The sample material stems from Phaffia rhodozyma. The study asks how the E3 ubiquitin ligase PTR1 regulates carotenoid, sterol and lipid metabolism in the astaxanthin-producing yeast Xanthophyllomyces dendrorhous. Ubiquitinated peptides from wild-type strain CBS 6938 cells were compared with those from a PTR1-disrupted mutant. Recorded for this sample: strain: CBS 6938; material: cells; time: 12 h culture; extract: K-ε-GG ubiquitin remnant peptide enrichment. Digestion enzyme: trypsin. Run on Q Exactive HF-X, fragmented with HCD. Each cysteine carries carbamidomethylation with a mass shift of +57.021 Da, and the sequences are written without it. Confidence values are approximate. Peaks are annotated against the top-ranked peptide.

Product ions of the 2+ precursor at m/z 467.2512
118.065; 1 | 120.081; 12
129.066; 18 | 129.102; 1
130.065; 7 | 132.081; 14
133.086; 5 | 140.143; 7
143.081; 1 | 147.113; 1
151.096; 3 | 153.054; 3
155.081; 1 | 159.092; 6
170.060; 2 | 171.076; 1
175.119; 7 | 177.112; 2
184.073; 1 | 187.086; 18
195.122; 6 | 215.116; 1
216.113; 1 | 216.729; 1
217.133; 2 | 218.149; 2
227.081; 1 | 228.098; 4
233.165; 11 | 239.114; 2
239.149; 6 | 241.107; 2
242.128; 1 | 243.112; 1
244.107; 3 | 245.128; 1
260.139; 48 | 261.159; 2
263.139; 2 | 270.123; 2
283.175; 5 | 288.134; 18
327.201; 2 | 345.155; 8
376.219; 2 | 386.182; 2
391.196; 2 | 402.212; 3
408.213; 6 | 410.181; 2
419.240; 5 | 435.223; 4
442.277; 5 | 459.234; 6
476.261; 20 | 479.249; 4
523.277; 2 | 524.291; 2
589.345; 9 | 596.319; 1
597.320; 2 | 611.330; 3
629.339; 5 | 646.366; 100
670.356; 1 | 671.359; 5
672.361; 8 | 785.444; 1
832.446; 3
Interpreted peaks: 646.366 (y(6)); 260.139 (a(2)); 476.261 (y(4)); 288.134 (b(2)); 120.081 (immonium F); 589.345 (y(5)); 345.155 (b(3)); 175.119 (y(1)); 159.092 (immonium W); 408.213 (y(7)-NH3 2+); 459.234 (y(4)-NH3); 629.339 (y(6)-NH3); 419.240 (y(3)); 402.212 (y(3)-NH3); 832.446 (y(7)); 244.107 (internal WG); 217.133 (internal PF-CO); 270.123 (b(2)-H2O); 216.113 (internal WG-CO); 245.128 (internal PF); 155.081 (internal GP)
Ranked matches: {"TWGLGPFR": "99%"}
Elemental formula: C45H64N12O10 | Monoisotopic mass: 932.4868 Da | Share of listed intensity explained: 60% | Cleavages seen: 6 of 7 | Protein match: Fatty acid synthase subunit alpha (A0A0F7SEZ3) | Position in protein: 447-454